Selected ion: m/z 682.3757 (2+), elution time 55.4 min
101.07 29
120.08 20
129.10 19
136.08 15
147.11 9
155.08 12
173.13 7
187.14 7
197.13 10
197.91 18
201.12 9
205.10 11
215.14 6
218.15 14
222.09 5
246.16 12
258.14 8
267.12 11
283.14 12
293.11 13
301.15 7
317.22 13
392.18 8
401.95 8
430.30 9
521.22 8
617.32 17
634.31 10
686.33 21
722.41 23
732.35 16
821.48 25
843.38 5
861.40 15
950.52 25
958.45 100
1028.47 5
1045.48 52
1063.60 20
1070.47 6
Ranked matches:
1) ATQLEVYEIVAK | confident
Molecular formula: C62H102N14O20
Precursor mass error: -1.9 ppm
Intensity explained: 40%
Bond coverage: 8 of 11
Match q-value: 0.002
Source protein: Kinesin heavy chain (A0A3Q0KBF8)
Species: Schistosoma mansoni
Observed mass: 1362.737 Da
Order not fixed by the main ion series: A1-Q3, Y7-E8
Peaks accounted for: y(1) +K at 147.11 | y(2) +A at 218.15 | y(3) +V at 317.22 | y(4) +I at 430.30 | y(6) +YE at 722.41 | y(7) +V at 821.48 | y(8) +E at 950.52 | y(9) +L at 1063.60 | b(3) +ATQ at 301.15 | y(1)-H2O at 129.10 | y(2)-NH3 at 201.12 | b(2)-H2O at 155.08 | b(3)-H2O at 283.14 | internal-EVY at 392.18 | internal-EVYE at 521.22 | imm. Q at 101.07 | imm. Y at 136.08

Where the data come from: Species of origin: Schistosoma mansoni. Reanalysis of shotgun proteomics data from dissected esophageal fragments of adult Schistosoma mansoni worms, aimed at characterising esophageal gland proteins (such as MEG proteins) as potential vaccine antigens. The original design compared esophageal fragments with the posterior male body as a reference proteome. The sample: material: esophageal fragment of adult worm; time: adult, 45 days after mouse infection. Proteins were cut into peptides with trypsin. The mass spectrometer used for acquisition was Q Exactive HF.